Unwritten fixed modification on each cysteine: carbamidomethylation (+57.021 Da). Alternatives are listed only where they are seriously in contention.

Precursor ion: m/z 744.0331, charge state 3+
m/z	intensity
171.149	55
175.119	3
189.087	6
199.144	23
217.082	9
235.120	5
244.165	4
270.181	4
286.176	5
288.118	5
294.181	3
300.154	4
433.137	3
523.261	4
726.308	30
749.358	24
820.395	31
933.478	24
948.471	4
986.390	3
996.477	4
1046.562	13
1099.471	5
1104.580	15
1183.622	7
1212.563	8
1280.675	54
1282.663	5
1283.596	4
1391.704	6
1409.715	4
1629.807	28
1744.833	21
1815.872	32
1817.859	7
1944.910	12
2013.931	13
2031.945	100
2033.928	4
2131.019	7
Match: VVSEADGYQ(+0.98)PHLIAPEQGYR
How sure: 98%
Other candidates: nothing close
Modified residues: deamidation on Q9; Monoisotopic mass: 2229.0702 Da; Precursor error: +3.3 ppm; Share of listed intensity explained: 83%; Cleavages seen: 15 of 19; Protein: Phragmoplastin DRP1C (DRP1C, Q8LF21); Position in protein: 390-409; Observed mass: 2229.077 Da; Order taken from the database: G7-Y8, P15-E16, Q17-Y19
Fragment ions:
171.149 → a2
175.119 → y1
189.087 → internal SE-CO
199.144 → b2
217.082 → internal SE
235.120 → internal PH
286.176 → b3
288.118 → internal SEA
523.261 → y4
749.358 → y6
820.395 → y7
933.478 → y8
1046.562 → y9
1183.622 → y10
1280.675 → y11
1391.704 → y12-H2O
1409.715 → y12
1629.807 → y14
1744.833 → y15
1815.872 → y16
1817.859 → b17-H2O
1944.910 → y17
2013.931 → y18-H2O
2031.945 → y18
2131.019 → y19

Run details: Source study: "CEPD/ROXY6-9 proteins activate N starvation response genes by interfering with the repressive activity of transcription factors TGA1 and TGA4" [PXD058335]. The sample was obtained from Arabidopsis thaliana. Sample conditions: strain: Col-0; material: root; treatment: biotin 150 µM, 1 h; extract: streptavidin pull-down of biotinylated proteins. The proteins underwent trypsin digestion. Acquired on Q Exactive HF. Processing: isotope clusters collapsed and converted to charge 1; other peaks left as measured.